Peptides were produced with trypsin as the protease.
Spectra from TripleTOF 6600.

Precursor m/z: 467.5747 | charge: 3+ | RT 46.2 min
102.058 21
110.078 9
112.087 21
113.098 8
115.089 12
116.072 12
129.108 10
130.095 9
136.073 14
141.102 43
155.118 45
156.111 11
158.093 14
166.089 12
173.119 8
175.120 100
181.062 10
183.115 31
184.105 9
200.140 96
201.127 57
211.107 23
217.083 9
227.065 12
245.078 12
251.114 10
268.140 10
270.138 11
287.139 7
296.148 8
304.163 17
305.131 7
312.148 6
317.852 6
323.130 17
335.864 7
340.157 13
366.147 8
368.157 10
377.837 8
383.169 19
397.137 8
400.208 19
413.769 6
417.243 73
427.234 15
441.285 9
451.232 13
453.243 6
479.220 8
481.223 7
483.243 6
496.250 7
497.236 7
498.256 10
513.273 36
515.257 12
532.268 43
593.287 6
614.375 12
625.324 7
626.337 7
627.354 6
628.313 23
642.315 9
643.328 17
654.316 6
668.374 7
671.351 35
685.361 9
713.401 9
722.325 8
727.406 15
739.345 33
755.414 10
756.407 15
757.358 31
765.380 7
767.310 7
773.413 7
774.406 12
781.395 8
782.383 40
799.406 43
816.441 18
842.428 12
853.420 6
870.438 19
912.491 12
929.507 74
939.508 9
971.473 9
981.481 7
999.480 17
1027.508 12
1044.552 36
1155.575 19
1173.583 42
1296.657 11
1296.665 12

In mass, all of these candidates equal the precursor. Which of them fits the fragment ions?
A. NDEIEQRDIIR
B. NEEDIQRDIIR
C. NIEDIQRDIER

Option: C; peptide: NIEDIQRDIER.

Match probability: 99%
Ions assigned: 175.120 -> y1 | 304.163 -> y2 | 417.243 -> y3 | 532.268 -> y4 | 816.441 -> y6 | 929.507 -> y7 | 1044.552 -> y8 | 1173.583 -> y9 | 158.093 -> y1-NH3 | 287.139 -> y2-NH3 | 671.351 -> y5-NH3 | 799.406 -> y6-NH3 | 400.208 -> y6-NH3++ | 912.491 -> y7-NH3 | 1027.508 -> y8-NH3 | 1155.575 -> y9-H2O | 211.107 -> b2-NH3 | 200.140 -> a2 | 112.087 -> immonium R-NH3